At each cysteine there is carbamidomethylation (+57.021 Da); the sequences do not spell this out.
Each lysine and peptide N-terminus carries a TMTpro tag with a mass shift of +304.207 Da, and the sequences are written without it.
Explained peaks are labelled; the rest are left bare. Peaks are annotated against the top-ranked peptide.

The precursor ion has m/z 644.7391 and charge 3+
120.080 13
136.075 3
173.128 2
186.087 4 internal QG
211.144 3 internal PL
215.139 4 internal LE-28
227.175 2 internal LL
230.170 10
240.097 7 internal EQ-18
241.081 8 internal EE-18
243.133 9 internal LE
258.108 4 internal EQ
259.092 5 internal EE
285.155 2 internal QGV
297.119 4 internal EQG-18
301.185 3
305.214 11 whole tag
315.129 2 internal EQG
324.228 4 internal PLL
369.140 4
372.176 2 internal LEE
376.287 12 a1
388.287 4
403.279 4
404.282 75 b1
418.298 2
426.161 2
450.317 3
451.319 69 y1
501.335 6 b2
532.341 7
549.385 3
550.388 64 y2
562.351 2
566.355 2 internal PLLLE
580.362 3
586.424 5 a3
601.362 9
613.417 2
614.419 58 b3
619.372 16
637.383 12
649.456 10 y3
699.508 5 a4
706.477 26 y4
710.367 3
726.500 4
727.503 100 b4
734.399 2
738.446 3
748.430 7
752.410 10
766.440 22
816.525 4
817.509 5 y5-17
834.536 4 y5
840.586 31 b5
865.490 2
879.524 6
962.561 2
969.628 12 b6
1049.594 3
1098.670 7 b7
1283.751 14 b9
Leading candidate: VPLLLEEQGVVK
Match confidence: very high
Formula: C77[13C]14H156N16[15N]4O24; Calculated mass: 1931.1952 Da; Error: +0.1 ppm; Share of listed intensity explained: 77%; Bond coverage: 11 of 11; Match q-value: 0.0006; From protein: CTP synthase 2 (Ctps2, P70303); Taxon: Mus musculus; Order taken from the database: none
Probably mixed in: VQSFLTSLDGEK, 3+, precursor 644.70. Ions: 532.341 (b2), 580.362 (y2), 619.372 (b3), 637.383 (y3), 752.410 (y4), 766.440 (b4), 865.490 (y5), 879.524 (b5)

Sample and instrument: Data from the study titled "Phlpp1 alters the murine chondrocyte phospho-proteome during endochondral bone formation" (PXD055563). The sample originates from Mus musculus. Experimental condition: material: chondrocytes; extract: total protein (unenriched); fraction: 12. Proteolytic enzyme: trypsin. Instrument for these spectra: Orbitrap Fusion Lumos.